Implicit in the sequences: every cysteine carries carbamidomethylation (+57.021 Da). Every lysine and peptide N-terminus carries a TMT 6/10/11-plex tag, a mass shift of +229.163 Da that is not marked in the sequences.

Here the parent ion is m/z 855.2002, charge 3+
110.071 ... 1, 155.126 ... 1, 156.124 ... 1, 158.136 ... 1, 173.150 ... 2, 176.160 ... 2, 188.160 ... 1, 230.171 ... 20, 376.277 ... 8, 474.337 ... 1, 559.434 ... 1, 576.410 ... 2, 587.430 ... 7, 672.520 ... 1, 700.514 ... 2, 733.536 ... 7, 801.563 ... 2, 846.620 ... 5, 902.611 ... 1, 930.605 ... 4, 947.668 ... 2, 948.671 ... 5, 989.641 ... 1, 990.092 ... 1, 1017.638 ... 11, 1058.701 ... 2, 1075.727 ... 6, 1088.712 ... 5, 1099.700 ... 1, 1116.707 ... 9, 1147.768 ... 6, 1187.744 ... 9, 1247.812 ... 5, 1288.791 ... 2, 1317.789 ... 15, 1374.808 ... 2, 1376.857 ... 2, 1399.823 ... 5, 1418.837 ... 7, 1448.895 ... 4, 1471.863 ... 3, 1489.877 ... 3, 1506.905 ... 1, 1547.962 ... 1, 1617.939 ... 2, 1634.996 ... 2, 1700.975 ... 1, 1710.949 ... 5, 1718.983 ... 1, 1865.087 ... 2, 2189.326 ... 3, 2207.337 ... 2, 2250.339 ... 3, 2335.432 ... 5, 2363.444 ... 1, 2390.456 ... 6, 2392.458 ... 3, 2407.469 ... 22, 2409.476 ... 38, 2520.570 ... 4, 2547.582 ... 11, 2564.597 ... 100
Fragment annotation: 376.277 y1 +K, 733.536 y2 +K, 846.620 y3 +I, 947.668 y4 +T, 474.337 y4(2+), 1075.727 y5 +Q, 1247.812 y7 +TA, 1376.857 y8 +E, 587.430 b1 +K, 700.514 b2 +I, 801.563 b3 +T, 930.605 b4 +E, 1017.638 b5 +S, 1116.707 b6 +V, 1187.744 b7 +A, 1058.701 y5-17, 1399.823 b9-18, 559.434 a1, 672.520 a2, 902.611 a4, 989.641 a5, 1088.712 a6, 230.171 intact tag
Rank 1: KITESVAETAQTIKK
Conf.: 99%
Modifications: only the fixed ones
Monoisotopic mass: 2562.5768 Da
Precursor error: +0.8 ppm
Share of listed intensity explained: 30%
Bond coverage: 13 of 14
Residues the ladder does not order: T9-A10

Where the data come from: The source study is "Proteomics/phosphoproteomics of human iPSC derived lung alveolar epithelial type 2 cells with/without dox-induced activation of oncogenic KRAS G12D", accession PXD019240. This one is from Homo sapiens. Conditions of this sample: strain: iPSC line with NKX2-1 GFP and SFTPC tdTomato reporters; material: iPSC-derived alveolar epithelial type 2 cells; genotype: doxycycline-inducible KRAS G12D in AAVS1; extract: whole proteome; tmt mix: doxycycline vs vehicle. Protease used: trypsin. The instrument used was Q Exactive HF-X. Where isotope peaks gave a fragment's charge, it was converted to its singly charged m/z.